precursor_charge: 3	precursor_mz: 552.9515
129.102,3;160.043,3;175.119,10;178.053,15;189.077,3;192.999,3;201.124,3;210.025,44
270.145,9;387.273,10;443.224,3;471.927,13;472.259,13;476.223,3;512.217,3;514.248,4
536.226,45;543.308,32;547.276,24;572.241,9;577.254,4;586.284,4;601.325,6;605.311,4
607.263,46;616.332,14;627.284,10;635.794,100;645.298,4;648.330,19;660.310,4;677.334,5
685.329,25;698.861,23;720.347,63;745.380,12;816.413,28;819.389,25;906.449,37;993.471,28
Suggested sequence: NEGRDLAREGGDVIR
Posterior probability: 90%
PTMs: none | Molecular formula: C66H113N25O25 | Explained intensity: 41% | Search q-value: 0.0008 | Protein: Ribulose bisphosphate carboxylase large chain (rbcL, P00877) | Location: 432-446
Peak assignments: 175.12 y1, 387.27 y3, 616.33 y6, 745.38 y7, 543.31 y10++, 471.93 y13+++, 572.24 b5, 685.33 b6, 635.79 b12++, 698.86 y13-NH3++, 627.28 b12-NH3++, 547.28 precursor-NH3+++, 472.26 y13+++ M+1
Looks chimeric with: ISSVLAGGSC(cam)R (2+), giving 201.12 b2, 536.23 y5, 607.26 y6, 720.35 y7, 906.45 y9

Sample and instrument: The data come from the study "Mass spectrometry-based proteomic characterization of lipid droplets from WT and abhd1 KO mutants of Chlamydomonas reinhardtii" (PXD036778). Biological source: Chlamydomonas reinhardtii. The sample: material: isolated lipid droplets; treatment: nitrogen starvation; genotype: wild type. The peptides result from digestion with trypsin. Which instrument? Q Exactive HF.